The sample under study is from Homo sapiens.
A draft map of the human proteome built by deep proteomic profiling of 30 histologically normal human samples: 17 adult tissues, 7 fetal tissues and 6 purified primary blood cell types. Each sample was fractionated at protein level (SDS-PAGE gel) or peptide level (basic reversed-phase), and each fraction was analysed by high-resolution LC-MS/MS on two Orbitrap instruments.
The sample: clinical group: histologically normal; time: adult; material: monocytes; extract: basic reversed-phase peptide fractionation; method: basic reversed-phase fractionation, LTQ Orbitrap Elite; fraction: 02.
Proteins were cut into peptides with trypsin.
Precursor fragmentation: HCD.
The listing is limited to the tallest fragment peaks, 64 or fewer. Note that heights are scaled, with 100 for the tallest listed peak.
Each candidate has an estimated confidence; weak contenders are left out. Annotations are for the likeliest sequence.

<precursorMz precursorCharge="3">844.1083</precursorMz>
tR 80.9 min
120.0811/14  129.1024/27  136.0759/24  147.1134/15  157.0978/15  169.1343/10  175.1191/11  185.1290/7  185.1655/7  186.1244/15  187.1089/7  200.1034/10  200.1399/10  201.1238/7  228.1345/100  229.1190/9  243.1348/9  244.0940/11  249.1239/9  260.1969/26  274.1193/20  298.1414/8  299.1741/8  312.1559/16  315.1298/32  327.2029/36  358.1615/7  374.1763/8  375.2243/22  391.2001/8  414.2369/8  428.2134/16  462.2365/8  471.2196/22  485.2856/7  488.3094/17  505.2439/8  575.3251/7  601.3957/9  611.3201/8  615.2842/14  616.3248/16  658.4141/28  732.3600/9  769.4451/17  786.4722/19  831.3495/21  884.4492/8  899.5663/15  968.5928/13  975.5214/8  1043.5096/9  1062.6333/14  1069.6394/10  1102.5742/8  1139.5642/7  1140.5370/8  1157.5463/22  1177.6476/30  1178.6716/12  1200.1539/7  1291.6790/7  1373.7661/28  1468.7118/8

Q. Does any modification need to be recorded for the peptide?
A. Yes, the peptide bears carbamylation on the N-terminus.

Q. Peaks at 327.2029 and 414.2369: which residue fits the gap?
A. The two peaks differ by 87.0340; this matches serine (S), residue mass 87.0320.

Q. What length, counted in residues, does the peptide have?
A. 23 residues long.

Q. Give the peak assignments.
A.
y1 +K: 147.1134
y2 +L: 260.1969
y3 +D: 375.2243
y4 +L: 488.3094
y5 +L: 601.3957
y6 +G: 658.4141
y7 +Q: 786.4722
y8 +I: 899.5663
y9 +Y: 1062.6333
y10 +D: 1177.6476
y12 +PV: 1373.7661
y20²⁺: 1102.5742
b2 +(+43.01)-AL: 228.1345
b3 +V: 327.2029
b4 +S: 414.2369
b10: 1043.5096
b11 +N: 1157.5463
b14 +PVD: 1468.7118
y1-H2O: 129.1024
y7-NH3: 769.4451
b11-NH3: 1140.5370
a2: 200.1399
internal-GK: 186.1244
internal-VS: 187.1089
internal-LD-CO: 201.1238
internal-LD: 229.1190
internal-GEG: 244.0940
internal-IQG: 299.1741
internal-PVD: 312.1559
internal-YIQG: 462.2365
imm Y: 136.0759

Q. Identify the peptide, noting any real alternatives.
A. (+43.01)-ALVSEEGEGKNPVDYIQGLLDLK (99%)

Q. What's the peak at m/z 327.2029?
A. m/z: 327.2029 | Ion: b3 | Description: the first 3 residues (ALV), charge 1+

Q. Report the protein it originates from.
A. Cullin-3 (CUL3, Q13618), residues 327 to 349.